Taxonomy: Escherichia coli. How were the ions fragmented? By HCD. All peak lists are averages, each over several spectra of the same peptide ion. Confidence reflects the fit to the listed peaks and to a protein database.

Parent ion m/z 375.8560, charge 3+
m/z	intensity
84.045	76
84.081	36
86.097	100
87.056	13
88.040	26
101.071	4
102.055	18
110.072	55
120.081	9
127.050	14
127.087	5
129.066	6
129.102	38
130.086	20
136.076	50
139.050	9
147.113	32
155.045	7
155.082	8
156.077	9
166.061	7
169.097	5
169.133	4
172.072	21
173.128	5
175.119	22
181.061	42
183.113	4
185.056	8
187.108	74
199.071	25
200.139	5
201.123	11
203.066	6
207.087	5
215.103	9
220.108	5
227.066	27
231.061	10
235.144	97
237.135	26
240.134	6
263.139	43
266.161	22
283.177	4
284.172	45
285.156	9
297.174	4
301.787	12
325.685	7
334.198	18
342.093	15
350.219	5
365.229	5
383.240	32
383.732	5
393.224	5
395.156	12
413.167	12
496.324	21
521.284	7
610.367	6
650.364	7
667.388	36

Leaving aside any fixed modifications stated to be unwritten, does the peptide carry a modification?
No.

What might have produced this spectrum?
EDDVGNIVHK
Conf.: 99%
Lower-ranked matches: none close

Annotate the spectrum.
147.11: y1
284.17: y2
383.24: y3
496.32: y4
610.37: y5
667.39: y6
334.20: y6 2+
383.73: y7 2+
129.10: y1-H2O
130.09: y1-NH3
266.16: y2-H2O
365.23: y3-H2O
297.17: y5-NH3 2+
650.36: y6-NH3
325.69: y6-NH3 2+
227.07: b2-H2O
342.09: b3-H2O
102.06: a1
285.16: int(GNI)
350.22: int(IVH)
84.05: imm(E-H2O)
84.08: imm(K-NH3)
86.10: imm(L/I)
87.06: imm(N)
88.04: imm(D)
110.07: imm(H)

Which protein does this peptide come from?
tRNA hydroxylation protein P (trhP, P76403), residues 208 to 217.

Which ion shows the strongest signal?
Ion: imm(L/I). m/z: 86.097. Corresponds to the immonium ion of leucine or isoleucine.

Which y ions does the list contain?
y1, y2, y3, y4, y5, y6 and y7.

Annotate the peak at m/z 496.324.
The peak at m/z 496.324 is y4: the last 4 residues (IVHK), charge 1+.